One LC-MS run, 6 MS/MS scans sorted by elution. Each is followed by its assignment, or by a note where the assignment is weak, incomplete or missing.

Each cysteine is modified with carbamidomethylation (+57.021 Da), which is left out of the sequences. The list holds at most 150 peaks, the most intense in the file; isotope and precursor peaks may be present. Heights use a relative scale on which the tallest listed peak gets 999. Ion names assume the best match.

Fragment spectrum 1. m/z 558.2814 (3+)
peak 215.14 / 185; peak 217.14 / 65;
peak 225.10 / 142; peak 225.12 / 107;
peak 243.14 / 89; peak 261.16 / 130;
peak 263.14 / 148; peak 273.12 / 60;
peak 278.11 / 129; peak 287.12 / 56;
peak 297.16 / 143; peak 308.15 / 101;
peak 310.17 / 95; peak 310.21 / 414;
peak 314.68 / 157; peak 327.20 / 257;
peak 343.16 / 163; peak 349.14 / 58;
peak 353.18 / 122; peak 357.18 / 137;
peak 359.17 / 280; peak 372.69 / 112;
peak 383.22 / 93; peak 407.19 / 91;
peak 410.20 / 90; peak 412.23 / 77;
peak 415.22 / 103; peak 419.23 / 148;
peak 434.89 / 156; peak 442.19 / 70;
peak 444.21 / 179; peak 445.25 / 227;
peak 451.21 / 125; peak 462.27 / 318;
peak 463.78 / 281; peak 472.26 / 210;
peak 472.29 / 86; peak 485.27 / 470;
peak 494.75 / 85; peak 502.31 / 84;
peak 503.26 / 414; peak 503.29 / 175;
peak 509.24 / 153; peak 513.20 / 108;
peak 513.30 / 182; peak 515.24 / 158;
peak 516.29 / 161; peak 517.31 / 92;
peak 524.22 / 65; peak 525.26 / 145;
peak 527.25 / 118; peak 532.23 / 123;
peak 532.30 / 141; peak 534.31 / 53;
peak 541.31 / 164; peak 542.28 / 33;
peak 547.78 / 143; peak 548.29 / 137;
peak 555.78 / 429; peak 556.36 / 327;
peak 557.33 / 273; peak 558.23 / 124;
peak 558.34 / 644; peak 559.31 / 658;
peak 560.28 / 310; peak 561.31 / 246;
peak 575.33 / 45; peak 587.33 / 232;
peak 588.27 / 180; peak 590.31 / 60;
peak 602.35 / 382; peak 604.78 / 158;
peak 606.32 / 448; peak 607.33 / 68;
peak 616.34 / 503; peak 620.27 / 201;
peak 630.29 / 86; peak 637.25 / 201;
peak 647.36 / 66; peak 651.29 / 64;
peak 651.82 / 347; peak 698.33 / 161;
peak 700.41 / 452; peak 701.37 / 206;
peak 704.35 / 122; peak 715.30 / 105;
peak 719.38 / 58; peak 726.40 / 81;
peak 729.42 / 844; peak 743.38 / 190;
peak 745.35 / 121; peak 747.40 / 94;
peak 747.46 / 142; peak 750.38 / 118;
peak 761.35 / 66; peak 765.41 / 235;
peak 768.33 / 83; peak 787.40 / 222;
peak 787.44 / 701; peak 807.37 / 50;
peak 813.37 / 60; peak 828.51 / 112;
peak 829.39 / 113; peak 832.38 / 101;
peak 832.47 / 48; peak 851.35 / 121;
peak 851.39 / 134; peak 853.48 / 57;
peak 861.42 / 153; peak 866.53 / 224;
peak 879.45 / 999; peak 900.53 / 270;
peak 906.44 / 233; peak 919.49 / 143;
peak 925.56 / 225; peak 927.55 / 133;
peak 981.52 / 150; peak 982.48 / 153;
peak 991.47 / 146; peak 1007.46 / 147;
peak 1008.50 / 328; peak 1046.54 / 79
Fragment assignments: [(606.32, "y(6)"), (651.82, "y(12)++"), (906.44, "y(8)"), (743.38, "y(7)"), (509.24, "y(9)-H2O++"), (451.21, "b(4)-NH3"), (353.18, "b(3)-H2O"), (607.33, "y(6) isotope")]
Peptide matches: {"QEIPGLEYHSSTVGR": "90%"}
Cleavages seen: 4 of 14
Looks chimeric with: VNLSLAAAQAR/2 at m/z 557.32, with b(3) 327.20, y(4) 445.25, y(5) 516.29, y(6) 587.33, y(7) 700.41, y(8) 787.44, y(9) 900.53

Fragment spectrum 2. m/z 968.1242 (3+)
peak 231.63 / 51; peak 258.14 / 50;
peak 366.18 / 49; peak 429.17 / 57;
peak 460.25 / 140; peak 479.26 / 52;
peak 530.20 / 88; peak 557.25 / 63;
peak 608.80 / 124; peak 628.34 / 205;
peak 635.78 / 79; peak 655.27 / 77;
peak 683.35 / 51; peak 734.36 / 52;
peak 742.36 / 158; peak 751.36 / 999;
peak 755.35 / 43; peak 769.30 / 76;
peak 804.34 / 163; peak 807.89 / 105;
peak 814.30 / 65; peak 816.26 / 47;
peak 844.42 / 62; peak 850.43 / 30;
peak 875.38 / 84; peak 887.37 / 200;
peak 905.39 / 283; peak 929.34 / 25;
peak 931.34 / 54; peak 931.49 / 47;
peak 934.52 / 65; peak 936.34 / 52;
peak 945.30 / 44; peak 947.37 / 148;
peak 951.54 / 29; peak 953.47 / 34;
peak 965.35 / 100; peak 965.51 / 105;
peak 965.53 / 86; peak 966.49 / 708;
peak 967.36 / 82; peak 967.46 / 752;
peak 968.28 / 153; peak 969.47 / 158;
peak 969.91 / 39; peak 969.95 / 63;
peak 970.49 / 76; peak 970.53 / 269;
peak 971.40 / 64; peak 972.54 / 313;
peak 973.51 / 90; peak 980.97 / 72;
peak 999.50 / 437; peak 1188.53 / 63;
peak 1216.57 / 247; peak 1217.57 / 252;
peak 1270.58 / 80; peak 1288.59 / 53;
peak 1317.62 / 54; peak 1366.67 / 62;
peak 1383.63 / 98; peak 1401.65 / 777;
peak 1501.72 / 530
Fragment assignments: [(751.36, "y(15)++"), (1401.65, "b(13)"), (1501.72, "y(15)"), (999.50, "y(20)++"), (905.39, "b(8)"), (1217.57, "y(12) isotope"), (1216.57, "y(12)"), (628.34, "y(6)"), (887.37, "b(8)-H2O"), (804.34, "b(7)"), (742.36, "y(15)-H2O++"), (460.25, "y(4)"), (608.80, "y(12)++"), (807.89, "y(16)++"), (1383.63, "b(13)-H2O"), (530.20, "b(5)-H2O"), (1270.58, "b(12)-H2O"), (844.42, "y(8)"), (429.17, "b(4)-H2O"), (1317.62, "y(13)")]
Peptide matches: {"EESTTQQTPGQTIPSTPSSTTDPAPSTR": "90%"}
Cleavages seen: 9 of 27

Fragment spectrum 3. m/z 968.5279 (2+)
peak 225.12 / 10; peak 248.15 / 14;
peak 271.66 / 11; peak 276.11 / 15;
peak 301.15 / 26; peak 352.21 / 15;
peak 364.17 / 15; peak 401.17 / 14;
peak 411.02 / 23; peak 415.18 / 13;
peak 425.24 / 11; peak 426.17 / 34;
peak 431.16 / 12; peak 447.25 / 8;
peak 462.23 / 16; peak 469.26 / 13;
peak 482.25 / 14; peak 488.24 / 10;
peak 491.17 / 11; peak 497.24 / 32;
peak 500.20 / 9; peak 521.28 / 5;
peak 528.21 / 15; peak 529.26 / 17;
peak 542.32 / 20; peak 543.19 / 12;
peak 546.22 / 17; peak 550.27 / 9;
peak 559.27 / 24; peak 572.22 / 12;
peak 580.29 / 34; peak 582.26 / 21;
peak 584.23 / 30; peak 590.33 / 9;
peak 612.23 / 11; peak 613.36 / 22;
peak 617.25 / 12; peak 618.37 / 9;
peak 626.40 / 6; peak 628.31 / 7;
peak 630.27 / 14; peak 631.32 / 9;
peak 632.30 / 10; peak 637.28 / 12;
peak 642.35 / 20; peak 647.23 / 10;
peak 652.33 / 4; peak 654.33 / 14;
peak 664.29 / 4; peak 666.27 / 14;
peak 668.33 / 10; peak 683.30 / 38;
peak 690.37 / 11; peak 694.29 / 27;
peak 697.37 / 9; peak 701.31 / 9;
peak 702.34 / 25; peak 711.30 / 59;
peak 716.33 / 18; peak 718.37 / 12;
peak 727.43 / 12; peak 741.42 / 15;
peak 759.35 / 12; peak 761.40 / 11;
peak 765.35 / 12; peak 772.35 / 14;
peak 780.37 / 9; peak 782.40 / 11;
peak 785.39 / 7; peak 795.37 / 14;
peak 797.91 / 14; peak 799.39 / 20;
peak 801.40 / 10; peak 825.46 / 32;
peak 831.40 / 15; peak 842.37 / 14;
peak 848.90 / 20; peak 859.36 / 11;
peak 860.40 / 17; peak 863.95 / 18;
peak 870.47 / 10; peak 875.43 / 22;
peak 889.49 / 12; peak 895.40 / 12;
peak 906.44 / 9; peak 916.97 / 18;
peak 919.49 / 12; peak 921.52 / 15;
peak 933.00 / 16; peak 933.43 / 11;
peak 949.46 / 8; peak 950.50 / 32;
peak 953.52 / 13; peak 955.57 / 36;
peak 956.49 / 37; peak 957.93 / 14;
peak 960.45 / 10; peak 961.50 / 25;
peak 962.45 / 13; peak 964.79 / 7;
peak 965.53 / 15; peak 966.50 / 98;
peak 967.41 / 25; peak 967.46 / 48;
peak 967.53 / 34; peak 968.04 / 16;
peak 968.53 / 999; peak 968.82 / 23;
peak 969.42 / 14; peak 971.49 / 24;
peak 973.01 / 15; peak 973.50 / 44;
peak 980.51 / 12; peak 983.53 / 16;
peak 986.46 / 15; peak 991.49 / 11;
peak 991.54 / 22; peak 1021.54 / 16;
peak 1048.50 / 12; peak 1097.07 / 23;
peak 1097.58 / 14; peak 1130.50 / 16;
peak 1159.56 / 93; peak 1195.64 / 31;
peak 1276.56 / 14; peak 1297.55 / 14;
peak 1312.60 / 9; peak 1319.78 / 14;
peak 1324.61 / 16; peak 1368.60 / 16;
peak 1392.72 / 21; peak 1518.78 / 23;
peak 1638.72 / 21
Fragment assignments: [(968.53, "parent++"), (966.50, "b(9)-NH3"), (825.46, "y(7)"), (1195.64, "y(10)"), (642.35, "b(6)"), (529.26, "b(5)"), (933.00, "y(16)++"), (462.23, "y(4)"), (983.53, "b(9)"), (965.53, "b(9)-H2O"), (741.42, "b(7)"), (953.52, "y(8)"), (889.49, "y(15)++"), (870.47, "b(8)")]
Peptide matches: {"ASQLEIVELQHLLEASR": "99%"}
Cleavages seen: 9 of 16

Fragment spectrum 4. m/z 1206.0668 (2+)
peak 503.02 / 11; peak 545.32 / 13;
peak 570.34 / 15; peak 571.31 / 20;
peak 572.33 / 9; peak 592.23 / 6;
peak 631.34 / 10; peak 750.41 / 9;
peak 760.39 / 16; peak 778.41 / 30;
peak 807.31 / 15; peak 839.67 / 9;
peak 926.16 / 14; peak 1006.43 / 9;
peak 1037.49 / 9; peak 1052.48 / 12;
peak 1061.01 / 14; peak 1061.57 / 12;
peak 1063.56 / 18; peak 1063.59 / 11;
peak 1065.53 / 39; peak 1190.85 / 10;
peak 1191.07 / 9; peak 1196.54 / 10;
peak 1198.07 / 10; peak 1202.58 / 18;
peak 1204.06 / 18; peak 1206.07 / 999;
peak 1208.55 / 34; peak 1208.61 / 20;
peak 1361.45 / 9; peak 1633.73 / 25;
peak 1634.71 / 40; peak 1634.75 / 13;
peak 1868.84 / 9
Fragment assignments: [(1206.07, "parent++"), (778.41, "b(7)"), (1633.73, "y(15)"), (760.39, "b(7)-H2O"), (807.31, "y(7)"), (1634.75, "y(15) isotope"), (1061.57, "b(10)"), (631.34, "b(6)")]
Peptide matches: {"SPLVFSFPSVSEEVVSEDDDAR": "60%"}

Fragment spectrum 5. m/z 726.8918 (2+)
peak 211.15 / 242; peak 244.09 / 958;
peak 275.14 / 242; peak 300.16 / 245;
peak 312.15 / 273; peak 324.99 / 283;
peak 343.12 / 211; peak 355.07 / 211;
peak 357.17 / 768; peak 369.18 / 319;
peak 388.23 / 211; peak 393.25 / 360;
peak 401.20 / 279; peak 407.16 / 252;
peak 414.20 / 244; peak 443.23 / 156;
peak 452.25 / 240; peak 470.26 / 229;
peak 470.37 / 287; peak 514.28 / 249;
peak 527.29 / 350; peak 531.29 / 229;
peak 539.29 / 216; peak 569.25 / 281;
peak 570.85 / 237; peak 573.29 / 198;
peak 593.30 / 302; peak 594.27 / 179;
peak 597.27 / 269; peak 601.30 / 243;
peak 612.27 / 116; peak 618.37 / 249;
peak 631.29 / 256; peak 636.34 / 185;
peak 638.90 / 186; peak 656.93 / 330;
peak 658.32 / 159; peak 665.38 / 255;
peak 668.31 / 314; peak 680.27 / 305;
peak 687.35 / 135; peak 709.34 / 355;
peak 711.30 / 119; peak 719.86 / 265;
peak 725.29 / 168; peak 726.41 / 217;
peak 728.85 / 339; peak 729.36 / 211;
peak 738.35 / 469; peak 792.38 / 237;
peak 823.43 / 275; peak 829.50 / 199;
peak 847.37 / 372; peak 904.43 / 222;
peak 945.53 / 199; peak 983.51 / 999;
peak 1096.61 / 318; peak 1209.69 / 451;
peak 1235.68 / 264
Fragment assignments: [(983.51, "y(8)"), (244.09, "b(2)"), (357.17, "b(3)"), (1209.69, "y(10)"), (393.25, "y(3)"), (1096.61, "y(9)"), (452.25, "b(4)-H2O"), (470.26, "b(4)")]
Peptide matches: {"DQLLDQLSFFVK": "90%"}
Cleavages seen: 4 of 11

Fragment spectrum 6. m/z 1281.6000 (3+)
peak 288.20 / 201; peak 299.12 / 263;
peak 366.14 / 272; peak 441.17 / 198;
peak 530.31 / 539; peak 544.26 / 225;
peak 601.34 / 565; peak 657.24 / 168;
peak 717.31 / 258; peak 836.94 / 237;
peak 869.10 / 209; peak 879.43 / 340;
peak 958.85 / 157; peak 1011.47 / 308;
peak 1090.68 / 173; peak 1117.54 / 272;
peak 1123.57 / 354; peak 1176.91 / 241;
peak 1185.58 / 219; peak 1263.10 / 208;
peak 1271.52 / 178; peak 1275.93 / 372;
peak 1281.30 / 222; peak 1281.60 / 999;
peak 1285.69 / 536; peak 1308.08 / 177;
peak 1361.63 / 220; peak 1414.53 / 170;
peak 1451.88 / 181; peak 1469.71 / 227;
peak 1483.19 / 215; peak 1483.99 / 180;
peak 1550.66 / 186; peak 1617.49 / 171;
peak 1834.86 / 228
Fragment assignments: [(601.34, "b(6)"), (530.31, "y(4)"), (1275.93, "parent-NH3+++"), (1123.57, "y(9)"), (288.20, "y(2)")]
Peptide matches: {"YVAPAVQIMQGAAQVCAQMDTLDEELMDYANQLR": "60%"}

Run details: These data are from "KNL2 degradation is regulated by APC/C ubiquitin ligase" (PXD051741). The sample material stems from Arabidopsis thaliana. Sample details: extract: IgG bead affinity purification, in-gel tryptic digest. Digested with trypsin. The instrument used was maXis.